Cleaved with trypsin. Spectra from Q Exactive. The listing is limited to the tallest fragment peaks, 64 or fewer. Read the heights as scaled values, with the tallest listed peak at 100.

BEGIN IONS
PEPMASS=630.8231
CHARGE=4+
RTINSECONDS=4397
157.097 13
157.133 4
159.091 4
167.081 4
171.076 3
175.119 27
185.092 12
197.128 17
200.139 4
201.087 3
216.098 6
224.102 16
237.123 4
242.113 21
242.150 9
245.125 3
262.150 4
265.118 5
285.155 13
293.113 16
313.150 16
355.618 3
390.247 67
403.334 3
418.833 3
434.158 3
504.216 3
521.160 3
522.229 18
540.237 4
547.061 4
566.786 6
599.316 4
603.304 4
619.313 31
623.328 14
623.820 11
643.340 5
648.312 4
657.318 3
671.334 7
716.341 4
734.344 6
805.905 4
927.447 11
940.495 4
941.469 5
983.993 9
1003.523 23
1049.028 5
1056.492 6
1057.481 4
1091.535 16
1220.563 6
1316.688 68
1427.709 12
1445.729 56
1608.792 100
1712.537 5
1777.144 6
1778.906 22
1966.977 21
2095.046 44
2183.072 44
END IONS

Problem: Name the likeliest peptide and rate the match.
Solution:
1. AAVPSGASTGIYEALELRDNDKSR (almost certain)

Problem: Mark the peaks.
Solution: 157.097 int. PS-CO, 167.081 int. PS-H2O, 175.119 y1, 185.092 int. PS, 197.128 int. VP, 201.087 int. EA, 216.098 int. SGA, 224.102 int. PSG-H2O, 242.113 int. PSG, 242.150 b3, 245.125 y2-NH3, 262.150 y2, 265.118 int. YE-CO, 293.113 int. YE, 313.150 int. PSGA, 390.247 y3, 566.786 y9(2+), 619.313 y5, 623.328 y10(2+), 716.341 y6-H2O, 734.344 y6, 983.993 y17(2+), 1003.523 y8, 1091.535 y20(2+), 1316.688 y11, 1427.709 y12-H2O, 1445.729 y12, 1608.792 y13, 1778.906 y15, 1966.977 y17, 2095.046 y19

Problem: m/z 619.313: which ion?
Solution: m/z 619.313 corresponds to y5, i.e. the last 5 residues (NDKSR), charge 1+.

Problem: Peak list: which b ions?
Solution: b3.

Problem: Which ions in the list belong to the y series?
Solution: y1, y2, y3, y5, y6, y8, y9, y10, y11, y12, y13, y15, y17, y19 and y20.

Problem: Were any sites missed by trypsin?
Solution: The chain stayed uncut after R18 and K22, which makes 2.